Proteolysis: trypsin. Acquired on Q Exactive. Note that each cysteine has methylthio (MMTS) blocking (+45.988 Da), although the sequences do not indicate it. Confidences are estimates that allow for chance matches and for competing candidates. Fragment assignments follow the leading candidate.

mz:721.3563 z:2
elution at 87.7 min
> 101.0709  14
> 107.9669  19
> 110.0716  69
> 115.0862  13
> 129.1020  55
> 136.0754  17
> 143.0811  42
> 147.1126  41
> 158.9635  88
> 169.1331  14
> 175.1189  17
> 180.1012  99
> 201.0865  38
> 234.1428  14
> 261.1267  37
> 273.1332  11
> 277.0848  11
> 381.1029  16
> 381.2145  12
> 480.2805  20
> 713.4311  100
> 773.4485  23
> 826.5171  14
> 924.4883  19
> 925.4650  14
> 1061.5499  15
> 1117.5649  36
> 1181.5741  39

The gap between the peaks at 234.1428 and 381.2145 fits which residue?
The gap comes to 147.0717. The residue that fits is phenylalanine (F), residue mass 147.0684.

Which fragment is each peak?
129.1020 y1-H2O; 147.1126 y1; 1181.5741 y10; 261.1267 b2; 480.2805 y4; 924.4883 y8; 234.1428 y2; 101.0709 imm Q; 381.2145 y3

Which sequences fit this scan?
IM(ox)EQSPM(ox)IVFSK (99%)

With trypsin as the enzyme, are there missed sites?
Missed sites: 0.

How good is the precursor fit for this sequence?
A theoretical m/z of 721.3569 puts the error at -0.9 ppm.

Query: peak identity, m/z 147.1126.
m/z 147.1126: y1, the last residue (K), charge 1+.